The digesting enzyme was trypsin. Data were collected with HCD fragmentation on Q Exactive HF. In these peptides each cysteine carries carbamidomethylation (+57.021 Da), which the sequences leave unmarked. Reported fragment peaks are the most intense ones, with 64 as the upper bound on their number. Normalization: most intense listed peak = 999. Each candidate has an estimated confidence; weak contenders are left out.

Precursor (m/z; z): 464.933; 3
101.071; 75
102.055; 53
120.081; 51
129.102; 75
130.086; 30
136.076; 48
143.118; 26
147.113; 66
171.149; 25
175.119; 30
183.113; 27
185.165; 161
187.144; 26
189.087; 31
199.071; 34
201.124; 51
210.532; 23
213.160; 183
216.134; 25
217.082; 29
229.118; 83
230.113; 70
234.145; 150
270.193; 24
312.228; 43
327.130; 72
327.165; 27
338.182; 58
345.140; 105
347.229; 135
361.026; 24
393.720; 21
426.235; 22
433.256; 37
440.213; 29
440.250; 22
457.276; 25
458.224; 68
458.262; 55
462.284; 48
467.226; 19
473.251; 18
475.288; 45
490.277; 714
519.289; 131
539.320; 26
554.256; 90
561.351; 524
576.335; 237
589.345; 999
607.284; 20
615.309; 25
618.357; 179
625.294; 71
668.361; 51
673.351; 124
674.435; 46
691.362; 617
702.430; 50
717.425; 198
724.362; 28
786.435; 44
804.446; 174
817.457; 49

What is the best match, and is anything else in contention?
- RLYGVIDTQLSK | 99%

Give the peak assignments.
589.345: b5
490.277: b4
691.362: y6
561.351: a5
576.335: y5
213.160: internal VI
804.446: y7
185.165: internal VI-CO
234.145: y2
347.229: y3
673.351: y6-H2O
345.140: internal DTQ
229.118: internal ID
129.102: y1-H2O
101.071: immonium Q
327.130: internal DTQ-H2O
230.113: internal TQ
458.224: internal IDTQ
147.113: y1
458.262: y4-NH3
201.124: internal LS
702.430: b6
817.457: b7
136.076: immonium Y
462.284: a4
674.435: a6
475.288: y4
786.435: y7-H2O
433.256: b3
199.071: internal DT-H2O
189.087: internal DT-CO
130.086: y1-NH3
217.082: internal DT
183.113: internal LS-H2O
457.276: y4-H2O
216.134: y2-H2O
270.193: b2
393.720: y7-H2O²⁺
473.251: b4-NH3

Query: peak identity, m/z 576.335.
That peak, m/z 576.335, is y5: the last 5 residues (TQLSK), charge 1+.

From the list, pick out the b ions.
b2, b3, b4, b5, b6 and b7.

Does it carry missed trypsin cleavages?
1 missed, following R1.

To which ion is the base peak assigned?
The ion b5 gives the peak at m/z 589.345; it corresponds to the first 5 residues (RLYGV), charge 1+.